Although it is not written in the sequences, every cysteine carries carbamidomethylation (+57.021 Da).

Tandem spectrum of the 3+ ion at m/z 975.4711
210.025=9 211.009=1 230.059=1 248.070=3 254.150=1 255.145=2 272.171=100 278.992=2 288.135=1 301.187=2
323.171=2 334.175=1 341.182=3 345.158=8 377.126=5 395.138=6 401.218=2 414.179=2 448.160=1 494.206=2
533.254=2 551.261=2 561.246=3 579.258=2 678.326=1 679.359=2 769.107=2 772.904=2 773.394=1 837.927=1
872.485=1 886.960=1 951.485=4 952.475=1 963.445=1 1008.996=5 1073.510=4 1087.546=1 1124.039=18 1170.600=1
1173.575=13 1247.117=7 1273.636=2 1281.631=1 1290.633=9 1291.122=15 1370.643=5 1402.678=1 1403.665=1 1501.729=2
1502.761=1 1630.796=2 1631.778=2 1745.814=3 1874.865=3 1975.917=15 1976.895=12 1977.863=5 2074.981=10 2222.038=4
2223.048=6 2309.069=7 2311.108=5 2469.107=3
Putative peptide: ALCSFVTEDEVEWMRQAGLLTTDPR
Match probability: 99%
Calculated monoisotopic mass: 2923.3844 Da
Precursor mass error: +2.4 ppm
Backbone bonds with an ion: 13 of 24
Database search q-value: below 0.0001
Measured neutral mass: 2923.391 Da
Matched peaks: 230.059 is int. CS-H2O | 248.070 is int. CS | 255.145 is y2-NH3 | 272.171 is y2 | 334.175 is int. SFV | 345.158 is b3 | 377.126 is int. CSF-H2O | 395.138 is int. CSF | 414.179 is b4-H2O | 494.206 is int. CSFV | 551.261 is a5 | 561.246 is b5-H2O | 579.258 is b5 | 678.326 is b6 | 772.904 is y13(2+) | 872.485 is y8 | 886.960 is y15(2+) | 951.485 is y16(2+) | 1008.996 is y17(2+) | 1073.510 is y18(2+) | 1124.039 is y19(2+) | 1173.575 is y20(2+) | 1247.117 is y21(2+) | 1281.631 is y22-H2O(2+) | 1290.633 is y22(2+) | 1370.643 is y23(2+) | 2223.048 is b19

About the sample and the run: The study's record names Homo sapiens and Mus musculus. Cleaved with trypsin. These spectra were measured on Q Exactive.